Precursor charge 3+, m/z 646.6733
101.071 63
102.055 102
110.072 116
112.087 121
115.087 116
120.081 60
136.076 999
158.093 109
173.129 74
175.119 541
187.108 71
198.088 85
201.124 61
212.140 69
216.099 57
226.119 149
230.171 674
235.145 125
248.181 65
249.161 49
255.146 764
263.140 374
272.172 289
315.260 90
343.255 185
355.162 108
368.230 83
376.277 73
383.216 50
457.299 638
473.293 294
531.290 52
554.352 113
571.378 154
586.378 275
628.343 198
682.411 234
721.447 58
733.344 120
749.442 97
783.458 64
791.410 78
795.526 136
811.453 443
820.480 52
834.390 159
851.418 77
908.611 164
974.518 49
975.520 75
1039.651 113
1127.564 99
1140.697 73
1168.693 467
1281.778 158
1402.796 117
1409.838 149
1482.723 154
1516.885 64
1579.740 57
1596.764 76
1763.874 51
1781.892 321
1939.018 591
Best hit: (+229.16)-LNPQEYLTSTAC(+57.02)RR
Reliability: 0.99
Molecular formula: C79[13C]4H137N24[15N]O26S
Mass error: -0.6 ppm
Matched intensity: 42%
Cleavages seen: 8 of 13
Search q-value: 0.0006
Order not fixed by the main ion series: T8-R13
Marked peaks: 175.119: y1 | 851.418: y7 | 1127.564: y9 | 343.255: b1 | 457.299: b2 | 554.352: b3 | 682.411: b4 | 811.453: b5 | 974.518: b6 | 158.093: y1-NH3 | 733.344: y6-NH3 | 834.390: y7-NH3 | 315.260: a1 | 783.458: a5 | 355.162: internal PQE | 101.071: immonium Q | 102.055: immonium E | 112.087: immonium R-NH3 | 136.076: immonium Y | 230.171: intact tag

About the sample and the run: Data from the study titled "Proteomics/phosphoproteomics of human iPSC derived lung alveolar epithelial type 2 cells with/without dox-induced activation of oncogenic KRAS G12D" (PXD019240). Sample species: Homo sapiens. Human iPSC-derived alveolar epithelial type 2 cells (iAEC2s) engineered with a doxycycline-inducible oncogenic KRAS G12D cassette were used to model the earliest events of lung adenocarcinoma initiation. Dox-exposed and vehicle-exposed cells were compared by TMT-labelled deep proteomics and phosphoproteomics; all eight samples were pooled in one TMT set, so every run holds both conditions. Sample conditions: strain: iPSC line with NKX2-1 GFP and SFTPC tdTomato reporters; material: iPSC-derived alveolar epithelial type 2 cells; genotype: doxycycline-inducible KRAS G12D in AAVS1; extract: whole proteome; tmt mix: doxycycline vs vehicle. Cleavage enzyme: trypsin. MS/MS acquired on Q Exactive HF-X. The software merged each recognised isotope cluster into one peak at charge 1.